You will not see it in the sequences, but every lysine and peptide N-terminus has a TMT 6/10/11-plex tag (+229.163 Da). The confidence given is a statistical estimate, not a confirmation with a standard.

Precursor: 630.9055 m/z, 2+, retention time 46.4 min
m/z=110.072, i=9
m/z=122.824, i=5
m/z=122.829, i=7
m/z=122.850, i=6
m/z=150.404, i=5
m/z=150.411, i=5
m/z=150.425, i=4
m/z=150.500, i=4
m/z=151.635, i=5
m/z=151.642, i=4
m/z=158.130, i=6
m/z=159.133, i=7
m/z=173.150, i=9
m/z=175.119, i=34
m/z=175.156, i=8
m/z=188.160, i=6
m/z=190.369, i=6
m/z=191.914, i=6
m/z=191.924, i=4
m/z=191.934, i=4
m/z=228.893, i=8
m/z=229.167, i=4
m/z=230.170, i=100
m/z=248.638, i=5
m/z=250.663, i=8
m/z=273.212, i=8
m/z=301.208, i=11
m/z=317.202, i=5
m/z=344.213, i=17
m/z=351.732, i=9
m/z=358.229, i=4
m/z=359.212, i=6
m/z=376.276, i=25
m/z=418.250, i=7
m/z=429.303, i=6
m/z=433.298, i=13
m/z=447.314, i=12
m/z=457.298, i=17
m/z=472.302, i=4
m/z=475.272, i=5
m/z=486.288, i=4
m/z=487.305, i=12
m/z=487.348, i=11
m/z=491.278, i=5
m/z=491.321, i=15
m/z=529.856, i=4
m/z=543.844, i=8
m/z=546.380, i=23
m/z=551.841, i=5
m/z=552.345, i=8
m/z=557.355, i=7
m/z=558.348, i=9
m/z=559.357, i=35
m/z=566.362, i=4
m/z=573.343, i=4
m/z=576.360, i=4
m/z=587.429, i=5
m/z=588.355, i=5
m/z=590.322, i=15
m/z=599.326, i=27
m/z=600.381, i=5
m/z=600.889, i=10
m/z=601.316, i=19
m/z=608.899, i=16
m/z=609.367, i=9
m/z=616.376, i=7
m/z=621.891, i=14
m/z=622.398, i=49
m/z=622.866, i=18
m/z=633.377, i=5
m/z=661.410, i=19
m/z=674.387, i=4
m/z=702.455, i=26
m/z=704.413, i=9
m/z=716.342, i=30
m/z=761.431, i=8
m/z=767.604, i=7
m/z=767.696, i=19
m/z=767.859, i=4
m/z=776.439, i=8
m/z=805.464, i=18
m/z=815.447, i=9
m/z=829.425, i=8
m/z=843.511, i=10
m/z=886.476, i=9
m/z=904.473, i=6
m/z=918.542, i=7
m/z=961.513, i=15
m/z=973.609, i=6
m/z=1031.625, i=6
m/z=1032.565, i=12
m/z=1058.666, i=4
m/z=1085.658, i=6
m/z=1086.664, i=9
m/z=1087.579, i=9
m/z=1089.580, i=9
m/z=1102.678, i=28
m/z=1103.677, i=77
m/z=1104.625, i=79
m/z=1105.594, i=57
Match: KDAVTLR [80%]
Observed mass: 1259.796 Da
Peak identities: 175.119 is y1; 230.170 is whole tag; 487.305 is b5++; 543.844 is b6++; 559.357 is y5; 587.429 is b1; 622.398 is p-NH3++; 674.387 is y6; 702.455 is b2; 973.609 is b5

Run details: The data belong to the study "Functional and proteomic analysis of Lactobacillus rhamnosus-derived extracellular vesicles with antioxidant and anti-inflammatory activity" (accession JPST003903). Taxonomy: Lacticaseibacillus rhamnosus. Vesicles lysed in 8 M urea, reduced with DTT, alkylated with iodoacetamide, trypsin digested, C18 desalted, TMT 6-plex labelled and pooled; nano-LC on PepMap C18 50 cm, 180 min gradient, Orbitrap Exploris 480. Protein digestion was performed with trypsin. Fragmentation used: HCD.